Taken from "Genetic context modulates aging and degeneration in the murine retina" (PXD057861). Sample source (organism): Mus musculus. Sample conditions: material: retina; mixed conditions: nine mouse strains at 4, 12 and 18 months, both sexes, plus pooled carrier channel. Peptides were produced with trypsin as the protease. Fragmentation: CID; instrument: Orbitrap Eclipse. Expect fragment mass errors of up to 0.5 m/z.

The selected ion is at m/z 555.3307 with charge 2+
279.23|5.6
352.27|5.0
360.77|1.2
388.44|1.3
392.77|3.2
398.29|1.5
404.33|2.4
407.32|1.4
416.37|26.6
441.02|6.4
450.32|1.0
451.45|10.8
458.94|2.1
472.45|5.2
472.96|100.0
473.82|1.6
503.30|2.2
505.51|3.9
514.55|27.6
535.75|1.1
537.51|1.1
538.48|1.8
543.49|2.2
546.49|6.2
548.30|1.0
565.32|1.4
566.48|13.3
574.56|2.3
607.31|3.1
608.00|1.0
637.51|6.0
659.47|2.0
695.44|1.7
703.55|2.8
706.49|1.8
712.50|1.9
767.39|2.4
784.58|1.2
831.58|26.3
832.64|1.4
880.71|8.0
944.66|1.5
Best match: (tmtpro)-VVAEQLF
Conf.: 0.90
Molecular formula: C46[13C]7H85N9[15N]2O14
Calculated monoisotopic mass: 1108.6453 Da
Error: +1.4 ppm
Intensity explained: 15%
Bonds covered: 5 of 6
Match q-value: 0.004
Protein's organism: Mus musculus
Observed mass: 1108.647 Da
Residues the ladder does not order: L6-F7
Peak labels:
279.23 → y2
404.33 → b1
503.30 → b2
574.56 → b3
607.31 → y5
703.55 → b4
831.58 → b5
832.64 → b5 iso1